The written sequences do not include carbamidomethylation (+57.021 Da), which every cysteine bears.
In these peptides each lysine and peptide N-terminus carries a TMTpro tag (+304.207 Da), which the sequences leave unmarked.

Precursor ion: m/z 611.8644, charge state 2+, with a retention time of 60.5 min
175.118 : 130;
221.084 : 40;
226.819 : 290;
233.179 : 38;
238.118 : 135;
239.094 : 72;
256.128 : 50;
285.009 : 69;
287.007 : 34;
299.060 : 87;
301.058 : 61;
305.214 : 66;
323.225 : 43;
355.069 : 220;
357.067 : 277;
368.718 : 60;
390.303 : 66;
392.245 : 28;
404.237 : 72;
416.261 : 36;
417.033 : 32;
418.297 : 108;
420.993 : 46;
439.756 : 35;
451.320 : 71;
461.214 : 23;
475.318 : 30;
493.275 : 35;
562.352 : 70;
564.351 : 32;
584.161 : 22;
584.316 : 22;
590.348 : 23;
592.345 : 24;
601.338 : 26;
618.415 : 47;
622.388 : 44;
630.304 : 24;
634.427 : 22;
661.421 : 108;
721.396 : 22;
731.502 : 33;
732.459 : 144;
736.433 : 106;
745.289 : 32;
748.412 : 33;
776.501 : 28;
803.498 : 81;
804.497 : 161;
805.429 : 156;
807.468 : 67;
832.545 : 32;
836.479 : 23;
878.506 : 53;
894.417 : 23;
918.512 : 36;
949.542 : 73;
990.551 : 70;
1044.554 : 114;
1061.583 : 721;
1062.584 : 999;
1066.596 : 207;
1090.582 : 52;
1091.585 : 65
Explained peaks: 805.429 (y8), 175.118 (y1), 418.297 (b1), 736.433 (b4), 949.542 (b7), 807.468 (b5), 390.303 (a1), 305.214 (intact tag), 878.506 (b6), 622.388 (b3), 416.261 (y4), 748.412 (y7), 475.318 (b2), 601.338 (y6), 584.316 (y6-NH3)
Top hit: IGFNAAAVR
Chance of being right: 0.99
PTMs: only the fixed ones
Error: -1.0 ppm
Intensity explained: 17%
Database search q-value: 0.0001
Neutral mass: 1221.714 Da
Order not shown by the fragments: none

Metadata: enzyme=trypsin. Measurements were performed with Orbitrap Fusion Lumos as the instrument.